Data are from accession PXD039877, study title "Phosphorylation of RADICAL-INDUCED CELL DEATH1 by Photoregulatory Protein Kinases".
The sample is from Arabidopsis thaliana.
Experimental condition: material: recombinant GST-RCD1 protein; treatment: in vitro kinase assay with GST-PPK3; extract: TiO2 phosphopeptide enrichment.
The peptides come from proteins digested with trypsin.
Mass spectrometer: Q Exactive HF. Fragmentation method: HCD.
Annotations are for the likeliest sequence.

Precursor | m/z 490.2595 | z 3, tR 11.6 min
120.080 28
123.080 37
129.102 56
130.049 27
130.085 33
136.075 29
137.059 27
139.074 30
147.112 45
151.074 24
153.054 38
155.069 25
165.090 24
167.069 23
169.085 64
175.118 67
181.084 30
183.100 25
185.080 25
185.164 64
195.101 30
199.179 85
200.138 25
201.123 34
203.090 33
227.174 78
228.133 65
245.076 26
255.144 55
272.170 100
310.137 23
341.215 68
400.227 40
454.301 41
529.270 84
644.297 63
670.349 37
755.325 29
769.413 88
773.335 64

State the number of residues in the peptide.
12 residues in total.

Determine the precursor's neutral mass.
1467.757 Da, from (m/z − 1.00728) × 3.

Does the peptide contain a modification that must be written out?
None.

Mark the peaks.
[(175.118, "y1"), (199.179, "a2"), (227.174, "b2"), (255.144, "y2-NH3"), (272.170, "y2"), (341.215, "int. LIN"), (400.227, "y3"), (454.301, "b4"), (529.270, "y4"), (644.297, "y5"), (755.325, "y6-H2O"), (773.335, "y6")]

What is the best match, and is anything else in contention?
LLINLEEDEQPR
Probability correct: 99%

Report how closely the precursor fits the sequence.
The m/z calculates to 490.2596, so the error is -0.2 ppm.

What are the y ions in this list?
y1, y2, y3, y4, y5 and y6.